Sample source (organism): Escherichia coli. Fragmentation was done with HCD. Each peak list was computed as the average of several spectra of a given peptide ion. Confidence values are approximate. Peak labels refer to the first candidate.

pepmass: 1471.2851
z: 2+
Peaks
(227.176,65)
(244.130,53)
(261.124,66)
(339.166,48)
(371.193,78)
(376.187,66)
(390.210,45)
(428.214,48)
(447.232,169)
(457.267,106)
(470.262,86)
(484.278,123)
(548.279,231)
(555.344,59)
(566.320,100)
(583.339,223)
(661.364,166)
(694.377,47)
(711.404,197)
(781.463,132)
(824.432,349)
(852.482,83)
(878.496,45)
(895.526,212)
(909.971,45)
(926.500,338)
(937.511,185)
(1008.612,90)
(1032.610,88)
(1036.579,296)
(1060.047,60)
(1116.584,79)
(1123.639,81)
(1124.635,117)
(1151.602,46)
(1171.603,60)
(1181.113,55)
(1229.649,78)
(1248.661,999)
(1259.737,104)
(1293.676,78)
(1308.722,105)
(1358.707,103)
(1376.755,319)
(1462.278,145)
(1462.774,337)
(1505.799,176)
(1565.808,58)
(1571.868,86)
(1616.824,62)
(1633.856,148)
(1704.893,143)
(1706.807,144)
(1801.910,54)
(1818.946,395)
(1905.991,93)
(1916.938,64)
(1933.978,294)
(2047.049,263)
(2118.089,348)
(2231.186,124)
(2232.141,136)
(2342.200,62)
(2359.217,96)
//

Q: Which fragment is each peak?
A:
m/z 390.210: y4
m/z 447.232: y5
m/z 548.279: y6
m/z 661.364: y7
m/z 824.432: y8
m/z 937.511: y9
m/z 1036.579: y10
m/z 1151.602: y11
m/z 1248.661: y12
m/z 1376.755: y13
m/z 1505.799: y14
m/z 1633.856: y15
m/z 1704.893: y16
m/z 1818.946: y17
m/z 909.971: y17++
m/z 1933.978: y18
m/z 2047.049: y19
m/z 2231.186: y21
m/z 2359.217: y22
m/z 1229.649: y23++
m/z 1293.676: y24++
m/z 227.176: b2
m/z 484.278: b4
m/z 711.404: b6
m/z 895.526: b8
m/z 1008.612: b9
m/z 1123.639: b10
m/z 1308.722: b12
m/z 1565.808: b14
m/z 1905.991: b17
m/z 1616.824: y15-NH3
m/z 1801.910: y17-NH3
m/z 1916.938: y18-NH3
m/z 2342.200: y22-NH3
m/z 1171.603: y22-NH3++
m/z 566.320: b5-NH3
m/z 694.377: b6-NH3
m/z 878.496: b8-NH3
m/z 1462.278: parent-H2O++
m/z 1462.774: parent-NH3++
m/z 371.193: internal LEQ
m/z 470.262: internal LEQV

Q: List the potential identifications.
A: ILEQVQLALDNAQEKPDVIYLTGGSAR
Confidence: 99%

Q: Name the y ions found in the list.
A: y4, y5, y6, y7, y8, y9, y10, y11, y12, y13, y14, y15, y16, y17, y18, y19, y21, y22, y23 and y24.